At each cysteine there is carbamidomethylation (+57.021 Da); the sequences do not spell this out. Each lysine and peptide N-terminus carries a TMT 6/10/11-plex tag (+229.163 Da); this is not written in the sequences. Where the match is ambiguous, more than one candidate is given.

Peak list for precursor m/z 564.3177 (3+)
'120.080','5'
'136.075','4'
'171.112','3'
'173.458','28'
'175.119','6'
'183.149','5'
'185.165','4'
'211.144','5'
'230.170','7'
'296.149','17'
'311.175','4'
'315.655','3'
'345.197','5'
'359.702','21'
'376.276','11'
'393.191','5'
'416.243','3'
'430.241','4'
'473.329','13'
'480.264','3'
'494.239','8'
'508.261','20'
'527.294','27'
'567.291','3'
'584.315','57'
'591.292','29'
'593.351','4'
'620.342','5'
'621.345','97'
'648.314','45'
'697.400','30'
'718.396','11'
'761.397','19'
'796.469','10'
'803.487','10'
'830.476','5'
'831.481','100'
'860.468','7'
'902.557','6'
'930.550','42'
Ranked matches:
1. DYLPLVLGPTAM[Oxidation]R: very high
Modified residues: oxidation on M12 | Calculated monoisotopic mass: 1689.9327 Da | Mass error: -0.8 ppm | Share of listed intensity explained: 85% | Cleavages seen: 11 of 12 | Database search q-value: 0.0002 | Protein match: Myeloperoxidase (MPO, P05164) | Organism: Homo sapiens | Precursor neutral mass: 1689.931 Da | Order not fixed by the main ion series: A11-M12
Matched peaks:
136.075: imm. Y
171.112: int. LG
175.119: y1
183.149: int. LP-CO
211.144: int. LP
230.170: whole tag
296.149: y5++
315.655: y6-H2O++
345.197: b1
393.191: y3
430.241: y4-CH4SO
480.264: a2
494.239: y4
508.261: b2
527.294: y10-NH3++
584.315: y6-CH4SO
591.292: y5
593.351: a3
621.345: b3
648.314: y6
697.400: y7-CH4SO
718.396: b4
761.397: y7
796.469: y8-CH4SO
803.487: a5
831.481: b5
860.468: y8
902.557: a6
930.550: b6

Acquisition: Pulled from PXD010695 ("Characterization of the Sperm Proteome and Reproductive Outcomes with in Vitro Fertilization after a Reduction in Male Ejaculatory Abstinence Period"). Origin (species): Homo sapiens. The sample: material: sperm from semen; clinical group: normal. Protease for the digest: trypsin. Instrument: Orbitrap Fusion; fragmentation: HCD.